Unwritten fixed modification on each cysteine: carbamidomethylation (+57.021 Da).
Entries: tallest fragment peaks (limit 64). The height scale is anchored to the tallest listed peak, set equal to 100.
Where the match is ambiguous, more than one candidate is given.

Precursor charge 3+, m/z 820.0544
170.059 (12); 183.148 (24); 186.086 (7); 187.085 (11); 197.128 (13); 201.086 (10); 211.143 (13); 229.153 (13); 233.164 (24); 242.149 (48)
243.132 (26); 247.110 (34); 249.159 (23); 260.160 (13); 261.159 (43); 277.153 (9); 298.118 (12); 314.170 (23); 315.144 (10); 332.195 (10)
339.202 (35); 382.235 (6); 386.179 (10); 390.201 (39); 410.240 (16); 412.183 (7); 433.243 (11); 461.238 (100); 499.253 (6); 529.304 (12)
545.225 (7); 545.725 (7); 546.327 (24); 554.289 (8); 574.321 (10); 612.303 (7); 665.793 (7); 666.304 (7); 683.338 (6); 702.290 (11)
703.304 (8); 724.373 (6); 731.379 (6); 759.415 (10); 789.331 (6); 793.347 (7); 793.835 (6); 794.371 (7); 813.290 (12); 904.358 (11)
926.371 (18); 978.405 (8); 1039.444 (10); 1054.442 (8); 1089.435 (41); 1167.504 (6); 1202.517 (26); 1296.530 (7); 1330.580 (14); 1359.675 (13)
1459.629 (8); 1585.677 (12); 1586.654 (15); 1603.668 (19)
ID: YLCGAHSDGQLQEGSPIQAWQL
Certainty: 0.90
Alternative assignments: none
Modifications: only the fixed ones
Precursor error: +1.2 ppm
Explained intensity: 38%
Cleavages seen: 10 of 21
Protein match: Polymeric immunoglobulin receptor (PIGR, P01833)
Organism: Homo sapiens
Neutral mass: 2457.141 Da
Peptide ends: one end was not made by the enzyme
Residues the ladder does not order: Y1-L2, C3-H6, G9-Q10, G14-S15, P16-W20, Q21-L22
Peaks accounted for: [(242.15, "y(2)-H2O"), (243.13, "y(2)-NH3"), (249.16, "a(2)"), (260.16, "y(2)"), (277.15, "b(2)"), (339.20, "int(PIQ)"), (386.18, "int(QAW)"), (410.24, "int(PIQA)"), (545.23, "b(10)(2+)"), (545.73, "b(10)(2+) M+1"), (665.79, "b(12)(2+)"), (702.29, "b(6)"), (724.37, "int(PIQAWQ)"), (789.33, "b(7)"), (793.84, "b(15)-NH3(2+)"), (904.36, "b(8)"), (1089.44, "b(10)"), (1202.52, "b(11)"), (1330.58, "b(12)"), (1459.63, "b(13)"), (1585.68, "b(15)-H2O"), (1586.65, "b(15)-NH3"), (1603.67, "b(15)")]

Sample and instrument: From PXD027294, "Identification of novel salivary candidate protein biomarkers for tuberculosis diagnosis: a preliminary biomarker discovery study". The sample comes from Homo sapiens. Sample conditions: material: saliva. Proteins were subjected to digestion with trypsin. The instrument in this experiment was Q Exactive; ions were fragmented by HCD.